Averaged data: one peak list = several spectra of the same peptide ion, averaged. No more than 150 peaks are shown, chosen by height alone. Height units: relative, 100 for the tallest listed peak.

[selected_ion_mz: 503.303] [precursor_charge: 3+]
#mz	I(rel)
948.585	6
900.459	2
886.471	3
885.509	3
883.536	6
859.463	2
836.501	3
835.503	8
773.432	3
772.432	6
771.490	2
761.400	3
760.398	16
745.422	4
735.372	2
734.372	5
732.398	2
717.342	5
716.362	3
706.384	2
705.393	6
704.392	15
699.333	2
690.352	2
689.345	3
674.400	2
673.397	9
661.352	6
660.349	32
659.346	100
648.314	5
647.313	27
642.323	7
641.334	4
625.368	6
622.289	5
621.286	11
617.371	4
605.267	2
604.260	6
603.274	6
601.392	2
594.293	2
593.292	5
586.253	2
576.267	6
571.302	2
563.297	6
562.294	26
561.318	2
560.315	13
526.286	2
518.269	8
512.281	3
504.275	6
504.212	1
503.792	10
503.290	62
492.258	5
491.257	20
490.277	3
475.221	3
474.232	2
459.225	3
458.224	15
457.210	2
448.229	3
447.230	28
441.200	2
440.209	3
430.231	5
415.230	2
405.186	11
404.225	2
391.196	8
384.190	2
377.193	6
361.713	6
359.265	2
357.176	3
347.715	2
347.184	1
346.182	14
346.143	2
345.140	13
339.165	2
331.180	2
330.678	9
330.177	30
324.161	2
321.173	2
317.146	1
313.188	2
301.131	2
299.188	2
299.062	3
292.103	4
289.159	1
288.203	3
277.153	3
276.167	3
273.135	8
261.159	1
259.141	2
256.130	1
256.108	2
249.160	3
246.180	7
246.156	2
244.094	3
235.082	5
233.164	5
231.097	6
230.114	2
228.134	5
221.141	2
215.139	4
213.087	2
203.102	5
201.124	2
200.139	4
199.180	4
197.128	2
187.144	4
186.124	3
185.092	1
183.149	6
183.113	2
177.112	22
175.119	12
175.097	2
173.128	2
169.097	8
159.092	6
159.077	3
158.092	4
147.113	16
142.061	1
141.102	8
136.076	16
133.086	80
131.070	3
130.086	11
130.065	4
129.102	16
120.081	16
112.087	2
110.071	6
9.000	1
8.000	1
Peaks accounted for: 175.119 y1 +R, 289.159 y3 +GG, 346.182 y4 +G, 447.230 y5 +T, 560.315 y6 +I, 673.397 y7 +L, 883.536 y9 +PI, 186.124 b2 +GK, 415.230 b4 +TQ, 512.281 b5 +P, 625.368 b6 +L, 313.188 b6++, 361.713 b7++ +P, 835.503 b8 +I, 948.585 b9 +L, 158.092 y1-NH3, 169.097 b2-NH3, 112.087 immonium R-NH3, 347.184 y4 13C, 448.229 y5 13C, 561.318 y6 13C, 674.400 y7 13C, 836.501 b8 13C
Top candidate: GKTQPLPILITGGGR, firm, 99%
PTMs: none | Matched intensity: 14% | Bonds covered: 11 of 14 | From protein: Dihydromonapterin reductase (folM, P0AFS3) | Residues: 2-16 | Organism: Escherichia coli | Order taken from the database: G1-K2, T3-Q4

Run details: The material is from Escherichia coli. Fragmentation used: HCD.